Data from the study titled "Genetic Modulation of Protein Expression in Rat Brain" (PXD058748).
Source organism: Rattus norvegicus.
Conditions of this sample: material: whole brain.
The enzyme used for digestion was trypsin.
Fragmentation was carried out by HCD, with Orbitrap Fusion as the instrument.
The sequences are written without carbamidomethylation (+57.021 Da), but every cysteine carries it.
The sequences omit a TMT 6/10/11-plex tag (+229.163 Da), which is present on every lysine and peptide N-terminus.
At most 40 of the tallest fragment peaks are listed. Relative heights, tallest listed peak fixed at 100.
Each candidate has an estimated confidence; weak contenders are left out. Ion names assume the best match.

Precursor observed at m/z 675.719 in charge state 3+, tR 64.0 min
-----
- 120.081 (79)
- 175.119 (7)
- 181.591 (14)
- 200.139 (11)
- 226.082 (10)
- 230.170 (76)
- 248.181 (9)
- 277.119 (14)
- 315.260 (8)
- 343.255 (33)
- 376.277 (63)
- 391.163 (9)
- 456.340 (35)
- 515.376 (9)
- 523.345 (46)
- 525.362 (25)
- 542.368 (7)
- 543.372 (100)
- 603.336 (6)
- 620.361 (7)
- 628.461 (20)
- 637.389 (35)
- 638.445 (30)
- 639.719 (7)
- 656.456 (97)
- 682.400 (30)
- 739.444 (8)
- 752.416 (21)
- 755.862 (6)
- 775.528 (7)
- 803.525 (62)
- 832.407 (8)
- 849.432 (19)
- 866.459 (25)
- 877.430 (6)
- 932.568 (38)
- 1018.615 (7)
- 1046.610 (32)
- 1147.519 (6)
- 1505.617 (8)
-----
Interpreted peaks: 376.277 is y1 | 523.345 is y2 | 637.389 is y3 | 752.416 is y4 | 866.459 is y5 | 343.255 is b1 | 456.340 is b2 | 543.372 is b3 | 656.456 is b4 | 803.525 is b5 | 932.568 is b6 | 1046.610 is b7 | 620.361 is y3-NH3 | 849.432 is y5-NH3 | 525.362 is b3-H2O | 638.445 is b4-H2O | 315.260 is a1 | 515.376 is a3 | 628.461 is a4 | 775.528 is a5 | 1018.615 is a7 | 277.119 is int(FE) | 391.163 is int(FEN) | 120.081 is F immonium | 230.170 is whole tag
Best match: LLSIFENINDNFK
Conf.: high, 99%
PTMs: only the fixed ones
Theoretical neutral mass: 2024.1348 Da
Intensity explained: 86%
Backbone bonds with an ion: 12 of 12
Source protein: Armadillo repeat-containing X-linked protein 3 (Armcx3, Q5XID7)
Organism: Rattus norvegicus